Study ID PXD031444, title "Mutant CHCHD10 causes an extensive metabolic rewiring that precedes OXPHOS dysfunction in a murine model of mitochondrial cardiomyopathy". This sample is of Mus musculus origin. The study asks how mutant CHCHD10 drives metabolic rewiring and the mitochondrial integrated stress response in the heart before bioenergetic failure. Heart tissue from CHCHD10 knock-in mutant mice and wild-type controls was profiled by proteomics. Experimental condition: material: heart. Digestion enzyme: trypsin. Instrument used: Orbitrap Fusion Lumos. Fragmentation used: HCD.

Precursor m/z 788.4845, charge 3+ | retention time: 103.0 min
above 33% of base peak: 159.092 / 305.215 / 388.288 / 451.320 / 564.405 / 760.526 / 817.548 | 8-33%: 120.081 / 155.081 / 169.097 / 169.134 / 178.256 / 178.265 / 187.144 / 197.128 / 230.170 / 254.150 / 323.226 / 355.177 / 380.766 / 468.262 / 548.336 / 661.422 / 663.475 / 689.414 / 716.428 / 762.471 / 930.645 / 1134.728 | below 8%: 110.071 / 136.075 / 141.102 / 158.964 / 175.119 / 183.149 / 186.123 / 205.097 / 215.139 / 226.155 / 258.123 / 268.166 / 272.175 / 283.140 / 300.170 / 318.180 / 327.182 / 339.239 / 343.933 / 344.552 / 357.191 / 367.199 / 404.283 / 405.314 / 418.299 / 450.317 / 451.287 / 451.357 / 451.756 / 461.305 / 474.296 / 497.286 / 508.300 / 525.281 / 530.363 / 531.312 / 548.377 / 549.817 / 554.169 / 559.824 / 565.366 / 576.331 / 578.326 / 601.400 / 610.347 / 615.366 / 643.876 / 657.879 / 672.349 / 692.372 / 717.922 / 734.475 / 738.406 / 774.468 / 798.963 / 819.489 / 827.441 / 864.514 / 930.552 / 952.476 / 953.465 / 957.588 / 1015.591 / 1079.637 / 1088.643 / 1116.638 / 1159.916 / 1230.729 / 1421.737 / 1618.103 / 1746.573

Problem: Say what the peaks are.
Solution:
- 120.081: imm(F)
- 141.102: int(PA-CO)
- 155.081: int(GP)
- 159.092: imm(W)
- 169.097: int(PA)
- 187.144: a_2
- 197.128: b_2-H2O
- 205.097: int(GF)
- 215.139: b_2
- 254.150: int(GPV)
- 258.123: int(AW)
- 268.166: int(LGP)
- 272.175: int(WL-CO)
- 300.170: int(WL)
- 305.215: whole tag
- 318.180: int(LGF)
- 355.177: int(PAW)
- 357.191: int(WLG)
- 380.766: y_4(2+)
- 451.320: y_1
- 468.262: int(PAWL)
- 525.281: int(PAWLG)
- 530.363: int(K(+304.21)P)
- 548.336: int(DK(+304.21))
- 549.817: b_7-H2O(2+)
- 564.405: y_2
- 601.400: int(K(+304.21)PA)
- 615.366: b_8(2+)
- 643.876: b_9(2+)
- 661.422: int(IDK(+304.21))
- 663.475: y_3
- 672.349: int(PAWLGF)
- 716.428: int(DK(+304.21)PA)
- 734.475: a_4
- 760.526: y_4
- 762.471: b_4
- 817.548: y_5
- 930.552: b_6
- 930.645: y_6
- 1088.643: a_7
- 1116.638: b_7
- 1134.728: y_8

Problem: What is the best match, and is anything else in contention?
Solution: TIDK(+304.21)PAWLGFLGPVIK(+304.21)
Reliability: 0.99

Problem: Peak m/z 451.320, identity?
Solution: The signal at m/z 451.320 corresponds to y_1, namely the last residue (K), charge 1+.

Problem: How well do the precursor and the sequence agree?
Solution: Using the theoretical m/z of 788.4831, one obtains an error of +1.8 ppm.

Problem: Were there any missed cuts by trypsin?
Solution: Zero missed sites.